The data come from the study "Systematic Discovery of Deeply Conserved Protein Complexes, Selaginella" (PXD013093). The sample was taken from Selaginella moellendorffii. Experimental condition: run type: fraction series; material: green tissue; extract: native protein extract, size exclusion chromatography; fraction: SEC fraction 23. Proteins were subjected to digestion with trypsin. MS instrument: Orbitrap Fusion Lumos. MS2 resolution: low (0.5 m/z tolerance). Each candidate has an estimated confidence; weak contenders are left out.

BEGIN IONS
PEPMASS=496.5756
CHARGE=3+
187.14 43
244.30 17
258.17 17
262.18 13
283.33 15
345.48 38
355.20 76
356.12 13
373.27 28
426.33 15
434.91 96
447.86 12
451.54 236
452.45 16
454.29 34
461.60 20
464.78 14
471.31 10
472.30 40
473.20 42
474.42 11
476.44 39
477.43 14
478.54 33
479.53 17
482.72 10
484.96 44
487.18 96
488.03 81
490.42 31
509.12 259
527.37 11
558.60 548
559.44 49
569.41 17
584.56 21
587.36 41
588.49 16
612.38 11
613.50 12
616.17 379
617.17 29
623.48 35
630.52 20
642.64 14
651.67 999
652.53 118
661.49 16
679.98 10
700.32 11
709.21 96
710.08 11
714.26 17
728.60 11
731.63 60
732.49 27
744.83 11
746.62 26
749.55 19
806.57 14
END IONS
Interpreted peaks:
490.42,y4
345.48,y6++ +AK
451.54,y8++ +PD
509.12,y9++ +D
558.60,y10++ +V
616.17,y11++ +D
651.67,y12++ +A
434.91,y12+++
709.21,y13++ +D
187.14,b2 +AD
373.27,b4 +AD
472.30,b5 +V
587.36,b6 +D
355.20,b4-H2O
454.29,b5-H2O
356.12,b4-H2O isotope
588.49,b6 isotope
Match: ADADVDPDAKPFAR
Confidence in the match: very high
Modifications: none
Chemical formula: C64H98N18O23
Calculated mass: 1486.7052 Da
Intensity explained: 73%
Order taken from the database: P7-D8, A9-K10, P11-R14